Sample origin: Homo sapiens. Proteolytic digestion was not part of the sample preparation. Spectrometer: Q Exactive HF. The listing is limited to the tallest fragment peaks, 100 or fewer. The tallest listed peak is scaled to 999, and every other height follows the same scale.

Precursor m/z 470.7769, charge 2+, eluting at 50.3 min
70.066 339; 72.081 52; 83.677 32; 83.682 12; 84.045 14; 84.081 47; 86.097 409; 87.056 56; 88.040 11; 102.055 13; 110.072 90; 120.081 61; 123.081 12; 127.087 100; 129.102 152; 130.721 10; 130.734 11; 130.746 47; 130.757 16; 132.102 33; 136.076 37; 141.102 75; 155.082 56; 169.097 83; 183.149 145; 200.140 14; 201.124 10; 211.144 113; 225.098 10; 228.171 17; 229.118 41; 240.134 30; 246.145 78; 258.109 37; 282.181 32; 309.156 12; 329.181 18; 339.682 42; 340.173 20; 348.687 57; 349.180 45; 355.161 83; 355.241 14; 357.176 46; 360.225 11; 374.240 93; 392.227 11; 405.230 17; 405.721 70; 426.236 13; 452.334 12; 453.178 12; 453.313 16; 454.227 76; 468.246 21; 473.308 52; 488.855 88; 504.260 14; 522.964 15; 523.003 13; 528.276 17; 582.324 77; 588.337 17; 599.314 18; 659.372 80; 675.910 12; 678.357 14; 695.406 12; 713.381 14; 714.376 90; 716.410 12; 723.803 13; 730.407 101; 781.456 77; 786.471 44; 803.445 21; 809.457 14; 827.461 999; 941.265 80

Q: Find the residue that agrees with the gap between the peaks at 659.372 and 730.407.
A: The residue matching the gap of 71.035 is alanine (A), residue mass 71.037.

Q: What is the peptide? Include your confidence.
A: LPAADVKNI (prob. 99%)

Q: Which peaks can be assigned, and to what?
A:
  70.066 imm. P
  72.081 imm. V
  84.081 imm. K-NH3
  86.097 imm. L/I
  87.056 imm. N
  88.040 imm. D
  132.102 y1
  141.102 int. PA-CO
  169.097 int. PA
  183.149 a2
  211.144 b2
  228.171 int. VK
  229.118 y2-NH3
  240.134 int. PAA
  246.145 y2
  258.109 int. AAD
  282.181 b3
  355.161 int. PAAD
  357.176 int. AADV
  374.240 y3
  405.230 b8++
  405.721 y8-NH3++
  454.227 int. PAADV
  468.246 b5
  473.308 y4
  582.324 int. PAADVK
  588.337 y5
  659.372 y6
  695.406 b7
  713.381 y7-NH3
  730.407 y7
  781.456 a8
  809.457 b8
  827.461 y8